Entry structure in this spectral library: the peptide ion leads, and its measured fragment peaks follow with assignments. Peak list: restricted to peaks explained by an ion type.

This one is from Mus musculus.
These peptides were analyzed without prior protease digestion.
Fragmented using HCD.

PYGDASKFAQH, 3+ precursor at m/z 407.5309
101.072	11	Imm-Q
110.072	70	Imm-H
120.081	48	Imm-F
136.076	62	Imm-Y
156.077	100	y(1)
233.129	42	a(2)
261.124	9	b(2)
267.110	13	y(2)-17
355.174	15	y(3)
394.707	8	y(7)^2
433.173	17	b(4)
480.732	18	y(9)^2
502.242	25	y(4)
562.264	24	y(10)^2
Posterior probability: 0.99

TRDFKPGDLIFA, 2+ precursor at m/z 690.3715
120.081	100	Imm-F
237.124	40	y(2)
241.130	7	b(2)-17
258.157	7	b(2)
270.109	32	PGD internal
373.184	12	b(3)
383.194	21	PGDL internal
450.224	10	b(8)-18^2
459.229	30	b(8)^2
496.278	14	PGDLI internal
506.766	9	b(9)-18^2
515.771	57	b(9)^2
520.254	11	b(4)
563.308	7	b(10)-18^2
572.314	48	b(10)^2
645.847	11	b(11)^2
648.349	39	b(5)
732.396	10	y(7)
917.450	18	b(8)
1030.536	13	b(9)
1115.627	6	a(10)
1143.619	12	b(10)
Posterior probability: 0.99